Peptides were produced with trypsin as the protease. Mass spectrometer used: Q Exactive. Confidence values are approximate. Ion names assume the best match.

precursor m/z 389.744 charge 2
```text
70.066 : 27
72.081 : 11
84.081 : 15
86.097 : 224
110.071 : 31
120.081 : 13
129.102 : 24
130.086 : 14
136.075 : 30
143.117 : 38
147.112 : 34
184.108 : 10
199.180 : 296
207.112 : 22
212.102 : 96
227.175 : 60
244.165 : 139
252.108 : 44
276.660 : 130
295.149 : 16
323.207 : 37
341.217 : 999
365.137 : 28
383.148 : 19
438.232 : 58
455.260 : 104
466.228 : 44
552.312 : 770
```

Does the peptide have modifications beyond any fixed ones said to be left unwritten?
No reportable modification.

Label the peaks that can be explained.
* 147.112 = y1
* 244.165 = y2
* 341.217 = y3
* 455.260 = y4
* 552.312 = y5
* 276.660 = y5++
* 227.175 = b2
* 129.102 = y1-H2O
* 130.086 = y1-NH3
* 323.207 = y3-H2O
* 438.232 = y4-NH3
* 199.180 = a2
* 184.108 = int. PN-CO
* 212.102 = int. PN
* 70.066 = imm(P)
* 84.081 = imm(K-NH3)
* 86.097 = imm(L/I)

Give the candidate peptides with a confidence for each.
LLPNPPK
Posterior probability: 99%